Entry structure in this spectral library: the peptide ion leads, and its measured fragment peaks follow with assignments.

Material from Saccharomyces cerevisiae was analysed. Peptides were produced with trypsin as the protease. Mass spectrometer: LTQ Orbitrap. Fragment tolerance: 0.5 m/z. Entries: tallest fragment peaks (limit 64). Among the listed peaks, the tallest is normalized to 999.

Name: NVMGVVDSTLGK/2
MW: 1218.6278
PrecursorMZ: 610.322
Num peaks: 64
186.15 63
214.25 101 b2
263.25 226
276.13 128
277.24 70
330.19 89
334.10 96
345.18 126 b3
347.17 500
348.27 86
355.02 56
361.32 55
444.27 114
475.32 109
484.33 61 b5-NH3
494.50 52
501.18 200 b5
503.84 128 y10++
505.34 70 y5
533.99 54
537.55 102
538.44 133
542.18 111
543.46 85
552.01 79
560.30 151
562.53 56
565.12 92
566.16 54
573.61 75
574.30 174
579.88 78
580.70 98
583.04 163
586.32 116
587.59 77
588.43 81
589.17 74
591.36 503
592.34 699
593.68 104
594.53 225
596.08 68
597.36 94
598.43 143
599.40 110
600.65 895
601.52 437
620.40 102 y6
659.38 327
660.42 83
715.21 64 b7
719.38 392 y7
741.62 62
818.34 87 y8
828.52 90
859.41 100
875.59 394 y9
943.56 375
958.49 57
984.45 52
1004.82 52
1006.38 999 y10
1016.52 55 b10
How sure: 0.99

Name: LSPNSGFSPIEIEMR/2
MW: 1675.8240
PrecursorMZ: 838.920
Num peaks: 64
318.18 63
336.19 24
435.16 32 y3
474.28 21
483.23 20
540.30 20
548.35 28 y4
580.24 23
669.44 35
670.67 23
677.48 28 y5
685.31 39 b7-H2O
686.35 20
694.44 106
695.47 30
697.14 36
703.28 27 b7
729.87 87 y13-H2O++
730.56 103
739.07 999 y13++
768.44 70
769.37 25
772.30 28
782.60 45
790.37 30
795.46 137
796.52 54
809.30 75
816.38 21
820.42 32
821.26 133
822.40 42
829.78 151 p-H2O++
830.58 24
867.47 36
887.41 102 y7 or b9
888.60 26
908.50 63
909.51 19
974.46 137 y8
975.54 41 y8 M+1
982.41 81 b10-H2O
983.43 33
1007.62 54
1008.67 28
1121.48 27 y9
1136.51 26
1178.50 50 y10
1179.56 20 y10 M+1
1193.59 93
1194.53 38
1202.62 26
1265.56 38 y11
1317.62 33
1318.60 22
1340.71 138
1341.68 75
1371.65 19 b13
1430.98 27
1439.63 238
1440.63 164
1441.76 34
1529.58 22
1530.69 27
How sure: 0.99

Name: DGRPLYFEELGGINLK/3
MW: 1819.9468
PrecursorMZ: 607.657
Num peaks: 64
357.88 57 y7++
374.30 258 y3
403.37 61
410.23 57
438.31 80
455.26 129
487.29 93 y4
489.91 109 b8++
502.32 55
514.78 52
536.22 60
544.33 428 y5
545.36 98 y5 M+1
552.60 93
554.19 384 b9++
554.95 108
562.38 47
571.47 55
576.17 54
577.17 78
578.13 61
578.99 121
583.39 111 y6-H2O
584.46 80
585.61 75
587.35 78
588.25 44
589.12 100
590.23 165
592.64 82
593.57 62
595.26 45
596.01 79
596.88 121
597.76 100
598.53 192
601.35 663 y6
630.50 82 b11-H2O++
639.47 999 b11++
660.22 51
660.98 51
665.37 77
667.97 257 b12++
702.18 121
710.07 64
714.39 148 y7
715.45 69 y7 M+1
724.55 727 b13++
779.01 94
781.37 105 b14++
781.98 69
793.46 53
824.82 43
825.77 85
828.42 147
829.10 122 b15-H2O++
838.11 549 b15++
843.53 86 y8
847.45 79
849.49 54 b7
978.50 57 b8
1010.46 124
1107.47 145 b9
1108.48 55 b9 M+1
How sure: 0.99

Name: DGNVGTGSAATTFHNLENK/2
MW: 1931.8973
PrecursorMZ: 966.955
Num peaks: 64
503.42 60 y4
509.22 63
527.34 60 b6-NH3
617.38 95 y5
724.46 69
742.52 62
745.91 57 y14++
754.48 230 y6
755.49 63 y6 M+1
765.65 81
774.59 341 y15++
795.32 53
815.43 56
824.17 171 y16++
881.12 77 y17++
885.52 54
891.81 60
894.41 77
900.70 316 y18-H2O++
901.52 239
902.57 62
909.71 999 y18++
913.30 85 b11-H2O
923.50 62
927.08 54
931.34 121 b11
936.30 132
939.73 79
940.52 145
941.17 137
942.21 70
943.33 68
944.41 96
945.30 74
946.12 83
948.26 199
949.24 930
950.15 399
951.24 158
952.33 79
957.87 135 p-H2O++
958.53 81
1002.61 195 y8
1003.66 62 y8 M+1
1103.50 266 y9
1104.54 86 y9 M+1
1174.54 253 y10
1175.63 125 y10 M+1
1245.56 144 y11
1246.57 57 y11 M+1
1316.64 109 b14
1332.52 88 y12
1333.60 56 y12 M+1
1389.66 175 y13
1390.65 72 y13 M+1
1430.52 57 b15
1490.72 63 y14
1529.74 56 y15-H2O
1543.58 105 b16
1544.61 52 b16 M+1
1547.73 194 y15
1548.73 118 y15 M+1
1672.73 175 b17
1673.67 95 b17 M+1
How sure: 0.99

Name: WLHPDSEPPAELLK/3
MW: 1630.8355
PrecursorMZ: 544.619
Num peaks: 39
335.85 15
384.33 999 y7++
410.52 24
415.78 21
419.24 33 b3-H2O
424.23 37 b7-H2O++
424.89 64
433.26 254 b7++
437.19 34 b3
464.21 14
473.04 53
481.83 237 b8++
508.32 12
508.94 13
514.44 11
526.10 22
527.15 22
530.21 13
532.97 157
534.63 20
535.61 41
573.32 14
598.47 42 y11++
649.23 21 b5
658.06 11
667.13 32
670.49 231 y6
671.45 32 y6 M+1
723.58 20 y13++
736.32 17
742.49 13
743.35 14
767.40 290 y7
768.45 45 y7 M+1
847.35 46 b7-H2O
848.32 45
849.30 11
865.29 398 b7
866.38 111 b7 M+1
How sure: 0.99

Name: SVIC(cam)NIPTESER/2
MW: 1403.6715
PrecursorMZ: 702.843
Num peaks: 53
255.21 10
275.26 12
388.29 17
391.23 61 y3
460.24 15
466.29 11
501.10 40
502.31 13
520.30 16
544.52 12
553.43 70 y9++
556.17 20
557.24 37 b5-NH3
574.42 21
575.37 11
579.25 14
601.34 22
609.81 209 y10++
610.44 106
621.42 20
642.31 23
652.36 30
653.34 12
659.32 21
666.56 14
667.60 11
669.39 162 b6-H2O
670.29 221 b6-NH3
671.30 56 b6-NH3 M+1
672.38 10
681.54 16
684.46 34
685.48 31
687.28 317 b6
688.30 62 b6 M+1
690.45 12
693.96 62 p-H2O++
718.28 999 y6
719.38 250 y6 M+1
791.02 12
795.91 16
831.52 90 y7
832.40 21 y7 M+1
857.24 15
933.19 17
945.43 113 y8
946.53 49 y8 M+1
1014.34 39 b9
1015.53 13 b9 M+1
1105.43 126 y9
1106.47 46 y9 M+1
1218.42 21 y10
1230.37 17
How sure: 0.99